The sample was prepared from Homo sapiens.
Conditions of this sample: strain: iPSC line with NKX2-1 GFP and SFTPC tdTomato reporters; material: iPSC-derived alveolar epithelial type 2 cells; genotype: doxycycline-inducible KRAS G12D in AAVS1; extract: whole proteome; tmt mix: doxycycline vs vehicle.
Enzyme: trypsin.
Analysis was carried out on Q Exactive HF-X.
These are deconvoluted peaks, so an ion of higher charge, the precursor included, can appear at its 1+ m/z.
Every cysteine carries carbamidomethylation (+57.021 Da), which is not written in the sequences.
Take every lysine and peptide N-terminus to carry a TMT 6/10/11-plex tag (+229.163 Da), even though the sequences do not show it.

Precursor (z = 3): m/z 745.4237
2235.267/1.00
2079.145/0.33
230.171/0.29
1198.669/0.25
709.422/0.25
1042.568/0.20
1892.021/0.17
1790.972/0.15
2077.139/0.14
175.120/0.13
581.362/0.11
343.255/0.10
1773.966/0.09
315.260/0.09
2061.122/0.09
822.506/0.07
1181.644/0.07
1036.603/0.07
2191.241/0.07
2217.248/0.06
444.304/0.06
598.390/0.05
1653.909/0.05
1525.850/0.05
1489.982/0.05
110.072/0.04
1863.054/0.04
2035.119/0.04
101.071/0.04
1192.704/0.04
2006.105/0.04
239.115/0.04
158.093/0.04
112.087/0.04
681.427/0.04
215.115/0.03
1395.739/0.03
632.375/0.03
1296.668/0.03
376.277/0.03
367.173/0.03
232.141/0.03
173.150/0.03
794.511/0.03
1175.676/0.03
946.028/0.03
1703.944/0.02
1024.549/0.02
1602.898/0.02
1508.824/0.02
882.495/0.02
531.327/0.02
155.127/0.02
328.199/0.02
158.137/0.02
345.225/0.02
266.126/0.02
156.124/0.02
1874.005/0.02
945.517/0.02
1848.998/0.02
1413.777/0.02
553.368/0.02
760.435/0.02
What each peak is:
Q immonium	101.07
H immonium	110.07
R-NH3 immonium	112.09
y1-NH3	158.09
y1	175.12
y2-NH3	215.12
intact tag	230.17
y2	232.14
int TH	239.12
int HQ	266.13
a1	315.26
y3-NH3	328.20
b1	343.26
y3	345.23
int THQ	367.17
b2	444.30
y5	531.33
a3	553.37
b3	581.36
y6	632.38
a4	681.43
b4	709.42
y7	760.44
a5	794.51
b5	822.51
y9	945.52
y10-H2O	1024.55
b7	1036.60
y10	1042.57
b8-NH3	1175.68
y11-NH3	1181.64
b8	1192.70
y11	1198.67
y12-NH3	1296.67
y13-NH3	1395.74
y14-NH3	1508.82
y14	1525.85
b12	1602.90
y15	1653.91
b13	1703.94
b14-NH3	1773.97
b14	1790.97
y17-H2O	1874.01
y17	1892.02
Candidates, best first:
#1 ITHQIVDRPGQQTSVIGR: 99%
Modifications: only the fixed ones
Molecular formula: C93[13C]4H165N30[15N]O29
Monoisotopic mass: 2233.2494 Da
Precursor error: -0.1 ppm
Taxon: Homo sapiens
Precursor neutral mass: 2233.249 Da